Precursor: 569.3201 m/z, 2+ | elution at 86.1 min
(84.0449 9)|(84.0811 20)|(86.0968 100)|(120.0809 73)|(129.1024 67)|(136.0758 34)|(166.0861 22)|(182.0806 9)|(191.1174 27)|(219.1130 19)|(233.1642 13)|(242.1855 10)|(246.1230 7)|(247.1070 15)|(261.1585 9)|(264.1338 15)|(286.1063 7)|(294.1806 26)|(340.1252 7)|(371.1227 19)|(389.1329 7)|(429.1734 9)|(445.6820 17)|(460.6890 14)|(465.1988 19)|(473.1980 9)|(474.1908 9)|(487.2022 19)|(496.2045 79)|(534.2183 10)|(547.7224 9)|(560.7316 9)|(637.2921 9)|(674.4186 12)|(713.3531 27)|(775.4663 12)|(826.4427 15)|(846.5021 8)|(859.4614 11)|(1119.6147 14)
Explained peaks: 84.0449 [immonium Q-NH3]; 84.0811 [immonium K-NH3]; 86.0968 [immonium L/I]; 120.0809 [immonium F]; 136.0758 [immonium Y]; 166.0861 [y1]; 242.1855 [internal LK]; 264.1338 [a2]; 294.1806 [y2]; 674.4186 [y6]; 713.3531 [b7-H2O]; 775.4663 [y7]; 826.4427 [b8-H2O]; 846.5021 [y8]
Best candidate: QYATGPLLKF [0.99]
Formula: C55H84N12O14; Theoretical neutral mass: 1136.6230 Da; Precursor error: +2.3 ppm; Backbone bonds with an ion: 5 of 9; From protein: Thioredoxin reductase-like selenoprotein T (SELENOT, P62341); Position in protein: 34-43; Protein's organism: Homo sapiens; Observed mass: 1136.626 Da; Order taken from the database: Q1-Y2, G5-L8

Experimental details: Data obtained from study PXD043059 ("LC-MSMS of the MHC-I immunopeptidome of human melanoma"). Sample organism: Homo sapiens. The sample: extract: MHC class I immunoprecipitated peptides. The spectra come from peptides that were not subjected to protease digestion. Spectra from orbitrap.